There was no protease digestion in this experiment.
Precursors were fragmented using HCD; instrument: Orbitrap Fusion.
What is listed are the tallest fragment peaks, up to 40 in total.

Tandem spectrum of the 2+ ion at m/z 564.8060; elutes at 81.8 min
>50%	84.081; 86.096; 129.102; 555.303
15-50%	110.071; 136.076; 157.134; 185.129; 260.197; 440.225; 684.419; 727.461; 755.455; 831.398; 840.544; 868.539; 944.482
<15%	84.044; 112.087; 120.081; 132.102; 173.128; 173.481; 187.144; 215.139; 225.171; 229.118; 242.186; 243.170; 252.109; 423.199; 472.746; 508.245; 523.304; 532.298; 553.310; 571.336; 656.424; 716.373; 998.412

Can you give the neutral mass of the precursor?
Evaluating 2 × (m/z − 1.00728) gives 1127.597 Da.

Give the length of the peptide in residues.
10 residues long.

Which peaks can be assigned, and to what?
86.096 imm L/I | 110.071 imm H | 132.102 y1 | 136.076 imm Y | 157.134 a2 | 185.129 b2 | 229.118 internal-LD | 252.109 internal-HN | 423.199 y4-17 | 440.225 y4 | 472.746 y8^2+ | 553.310 y5 | 716.373 y6 | 831.398 y7 | 944.482 y8

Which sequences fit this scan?
AILDYIHNGL
Match probability: 0.99
Likely also present: RLFPGLAIKI [z=2] - 260.197 y2 | 571.336 b5 | 684.419 b6 | 755.455 b7 | 868.539 b8